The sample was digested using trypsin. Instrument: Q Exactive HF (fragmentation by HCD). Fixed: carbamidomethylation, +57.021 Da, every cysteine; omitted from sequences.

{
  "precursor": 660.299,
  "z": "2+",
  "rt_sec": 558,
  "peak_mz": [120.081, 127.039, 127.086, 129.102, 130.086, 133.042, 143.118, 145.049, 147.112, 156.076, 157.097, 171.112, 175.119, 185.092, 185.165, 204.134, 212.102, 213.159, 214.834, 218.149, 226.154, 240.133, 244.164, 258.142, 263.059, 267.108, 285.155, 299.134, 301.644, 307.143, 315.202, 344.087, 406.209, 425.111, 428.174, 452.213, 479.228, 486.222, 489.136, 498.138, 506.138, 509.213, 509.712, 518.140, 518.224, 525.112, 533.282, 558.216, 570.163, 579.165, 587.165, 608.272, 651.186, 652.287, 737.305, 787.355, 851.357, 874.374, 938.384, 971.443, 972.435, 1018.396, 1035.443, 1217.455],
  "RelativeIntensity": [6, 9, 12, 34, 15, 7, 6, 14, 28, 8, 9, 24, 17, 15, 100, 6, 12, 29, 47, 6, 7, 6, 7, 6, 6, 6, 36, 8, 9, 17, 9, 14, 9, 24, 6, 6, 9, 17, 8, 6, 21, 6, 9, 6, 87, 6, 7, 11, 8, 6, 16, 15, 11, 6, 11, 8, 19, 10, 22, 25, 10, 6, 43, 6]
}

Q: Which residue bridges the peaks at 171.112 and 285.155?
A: Here the gap is 114.043, a match for asparagine (N) with its residue mass of 114.043.

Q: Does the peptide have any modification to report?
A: Yes, it carries oxidation on M9.

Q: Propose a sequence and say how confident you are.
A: LGNPSNEEM[+15.9949]NAK
Match probability: 99%
Other possibilities: -

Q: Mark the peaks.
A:
  518.224 y9²⁺
  1035.443 y9
  285.155 b3
  129.102 y1-H2O
  147.112 y1
  971.443 y9-CH4SO
  171.112 b2
  938.384 y8
  851.357 y7
  486.222 y9-CH4SO²⁺
  608.272 y5
  130.086 y1-NH3
  737.305 y6
  479.228 y4
  509.712 y9-NH3²⁺
  787.355 y7-CH4SO
  299.134 internal NPS
  143.118 a2
  452.213 b5-NH3
  509.213 y9-H2O²⁺
  218.149 y2
  428.174 internal PSNE

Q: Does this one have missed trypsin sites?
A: No, none.

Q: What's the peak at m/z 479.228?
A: The ion y4 accounts for m/z 479.228: the last 4 residues (MNAK), charge 1+.

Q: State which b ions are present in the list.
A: b2 and b3.

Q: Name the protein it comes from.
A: Myosin light chain 1/3, skeletal muscle isoform (Myl1, P05977), residues 89 to 100.